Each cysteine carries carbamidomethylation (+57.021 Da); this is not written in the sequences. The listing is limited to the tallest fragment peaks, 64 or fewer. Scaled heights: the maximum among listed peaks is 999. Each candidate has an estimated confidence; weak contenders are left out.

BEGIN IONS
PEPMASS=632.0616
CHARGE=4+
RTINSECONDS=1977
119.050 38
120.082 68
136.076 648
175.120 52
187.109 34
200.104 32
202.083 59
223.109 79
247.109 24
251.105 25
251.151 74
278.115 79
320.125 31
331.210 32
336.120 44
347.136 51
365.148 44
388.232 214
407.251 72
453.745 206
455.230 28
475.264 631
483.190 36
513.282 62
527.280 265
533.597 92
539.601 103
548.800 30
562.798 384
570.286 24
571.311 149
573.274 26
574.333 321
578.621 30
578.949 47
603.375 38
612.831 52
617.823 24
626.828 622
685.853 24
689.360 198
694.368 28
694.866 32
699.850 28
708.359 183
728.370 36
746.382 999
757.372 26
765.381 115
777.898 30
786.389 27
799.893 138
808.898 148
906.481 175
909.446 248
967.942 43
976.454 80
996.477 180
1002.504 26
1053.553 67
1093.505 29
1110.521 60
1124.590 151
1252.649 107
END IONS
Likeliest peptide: LHRPVSTDFAQYNSYGDVSGGVR (confidence 99%)
Mods: none
Formula: C110H165N33O36
Theoretical neutral mass: 2524.2095 Da
Explained intensity: 89%
Bond coverage: 17 of 22
Order not shown by the fragments: L1-H2, P4-V5, S6-D8, G21-V22
Ions assigned: imm. F = 120.08; imm. Y = 136.08; y1 = 175.12; internal VS = 187.11; internal AQ = 200.10; internal NS = 202.08; internal SY-CO = 223.11; internal SY = 251.11; b2 = 251.15; internal YN = 278.12; y3 = 331.21; internal YGD = 336.12; internal YNS-H2O = 347.14; internal YNS = 365.15; y4 = 388.23; b3 = 407.25; b8^2+ = 453.75; y9^2+ = 455.23; y5 = 475.26; b9^2+ = 527.28; b14^3+ = 539.60; b10^2+ = 562.80; y6 = 574.33; b5 = 603.38; b11-H2O^2+ = 617.82; b11^2+ = 626.83; y7 = 689.36; b12-NH3^2+ = 699.85; b12^2+ = 708.36; y8-H2O = 728.37; y8 = 746.38; b13^2+ = 765.38; b14-H2O^2+ = 799.89; b14^2+ = 808.90; b8 = 906.48; y9 = 909.45; b17-NH3^2+ = 967.94; b17^2+ = 976.45; y10 = 996.48; b9 = 1053.55; y11 = 1110.52; b10 = 1124.59; b11 = 1252.65

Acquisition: Species: Homo sapiens. The experiment used HCD for fragmentation.